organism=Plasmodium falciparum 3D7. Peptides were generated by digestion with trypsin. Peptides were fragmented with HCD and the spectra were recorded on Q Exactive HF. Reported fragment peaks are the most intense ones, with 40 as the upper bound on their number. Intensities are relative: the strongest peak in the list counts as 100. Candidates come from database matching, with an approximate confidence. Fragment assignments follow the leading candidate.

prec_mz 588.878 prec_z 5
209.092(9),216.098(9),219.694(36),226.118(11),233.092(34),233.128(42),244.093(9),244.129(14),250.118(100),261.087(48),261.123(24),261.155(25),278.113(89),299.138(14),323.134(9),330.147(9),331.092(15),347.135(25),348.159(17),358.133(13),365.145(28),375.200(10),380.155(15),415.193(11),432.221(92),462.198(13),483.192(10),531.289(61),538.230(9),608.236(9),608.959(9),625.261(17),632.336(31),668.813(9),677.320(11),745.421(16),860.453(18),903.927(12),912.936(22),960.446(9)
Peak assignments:
- 261.155: y2 +NK
- 375.200: y3 +N
- 432.221: y4 +G
- 531.289: y5 +V
- 632.336: y6 +T
- 745.421: y7 +L
- 677.320: y12++
- 912.936: y16++
- 608.959: y16+++
- 278.113: b2 +NY
- 365.145: b3 +S
- 462.198: b4 +P
- 625.261: b5 +Y
- 244.129: y2-NH3
- 415.193: y4-NH3
- 903.927: y16-H2O++
- 261.087: b2-NH3
- 347.135: b3-H2O
- 608.236: b5-NH3
- 250.118: a2
- 216.098: NT internal
- 233.128: PY-CO internal
- 244.093: DQ internal
- 261.123: PY internal
- 538.230: PYYN internal
Possible identities: {"NYSPYYNTIDDLKDQIVDLTVGNNK plus a calcium ion in place of two protons (+37.947 Da), site not determined": 0.90}
Protein match: Keratin, type I cytoskeletal 9 (KRT9, P35527)
Position in protein: 200-224
Taxon: Homo sapiens